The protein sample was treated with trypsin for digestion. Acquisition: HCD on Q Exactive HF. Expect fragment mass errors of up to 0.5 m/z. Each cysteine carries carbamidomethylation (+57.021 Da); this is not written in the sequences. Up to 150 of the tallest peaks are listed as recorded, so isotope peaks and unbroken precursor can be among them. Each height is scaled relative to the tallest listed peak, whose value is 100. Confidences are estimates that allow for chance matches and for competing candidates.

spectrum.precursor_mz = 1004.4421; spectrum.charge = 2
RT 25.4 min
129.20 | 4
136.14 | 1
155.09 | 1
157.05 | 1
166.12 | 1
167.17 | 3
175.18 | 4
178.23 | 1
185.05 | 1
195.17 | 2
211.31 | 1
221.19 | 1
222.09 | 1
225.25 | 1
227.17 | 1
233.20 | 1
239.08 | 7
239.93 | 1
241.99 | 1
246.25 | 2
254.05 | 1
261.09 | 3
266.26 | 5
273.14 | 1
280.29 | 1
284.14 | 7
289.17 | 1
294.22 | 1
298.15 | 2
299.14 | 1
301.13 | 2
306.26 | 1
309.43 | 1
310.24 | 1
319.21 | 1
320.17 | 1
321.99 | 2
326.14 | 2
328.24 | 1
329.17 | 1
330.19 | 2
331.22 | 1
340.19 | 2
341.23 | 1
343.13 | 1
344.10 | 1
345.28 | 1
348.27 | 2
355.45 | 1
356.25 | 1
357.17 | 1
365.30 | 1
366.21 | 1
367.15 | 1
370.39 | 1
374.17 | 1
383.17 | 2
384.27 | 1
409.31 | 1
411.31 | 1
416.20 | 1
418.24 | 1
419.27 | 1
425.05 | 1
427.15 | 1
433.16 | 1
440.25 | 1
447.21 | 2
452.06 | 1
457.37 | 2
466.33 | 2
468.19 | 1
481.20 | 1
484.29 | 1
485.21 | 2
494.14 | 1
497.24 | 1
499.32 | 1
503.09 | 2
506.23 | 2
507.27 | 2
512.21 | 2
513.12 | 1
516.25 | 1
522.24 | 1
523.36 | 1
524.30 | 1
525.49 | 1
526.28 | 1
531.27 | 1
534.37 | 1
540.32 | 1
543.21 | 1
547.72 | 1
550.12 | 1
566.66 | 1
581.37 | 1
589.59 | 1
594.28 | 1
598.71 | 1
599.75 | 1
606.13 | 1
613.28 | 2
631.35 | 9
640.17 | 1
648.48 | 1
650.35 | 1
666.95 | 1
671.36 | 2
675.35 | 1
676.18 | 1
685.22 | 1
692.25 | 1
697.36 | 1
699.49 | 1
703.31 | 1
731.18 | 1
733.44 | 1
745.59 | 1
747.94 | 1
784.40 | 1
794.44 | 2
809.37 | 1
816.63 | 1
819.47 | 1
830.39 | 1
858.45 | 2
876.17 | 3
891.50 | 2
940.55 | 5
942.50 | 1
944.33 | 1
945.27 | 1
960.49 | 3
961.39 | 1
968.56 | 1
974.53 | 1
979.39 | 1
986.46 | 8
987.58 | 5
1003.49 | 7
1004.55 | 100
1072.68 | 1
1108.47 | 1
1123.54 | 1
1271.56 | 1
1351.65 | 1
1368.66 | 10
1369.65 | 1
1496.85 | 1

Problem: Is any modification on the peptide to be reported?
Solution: None to report.

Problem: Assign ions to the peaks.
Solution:
immonium Y	136.14
y1	175.18
b2-H2O	221.19
b2	239.08
y2	246.25
a3	298.15
b3	326.14
y3-NH3	366.21
b5-H2O	494.14
b5	512.21
y4	543.21
b6	640.17
b12++	733.44
y6	819.47
y7	979.39
y8	1108.47
y9	1271.56
y10	1368.66
y10 isotope	1369.65

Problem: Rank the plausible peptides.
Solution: THSGEKPYECYICHAR
ID confidence: firm
Other candidates: nothing close

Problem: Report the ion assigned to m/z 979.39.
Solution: m/z 979.39 corresponds to y7, i.e. the last 7 residues (CYICHAR), charge 1+.

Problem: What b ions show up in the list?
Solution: b2, b3, b5, b6 and b12.

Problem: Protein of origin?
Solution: Transcriptional repressor CTCF (CTCF, P49711), residues 400 to 415.

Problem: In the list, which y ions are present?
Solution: y1, y2, y4, y6, y7, y8, y9 and y10.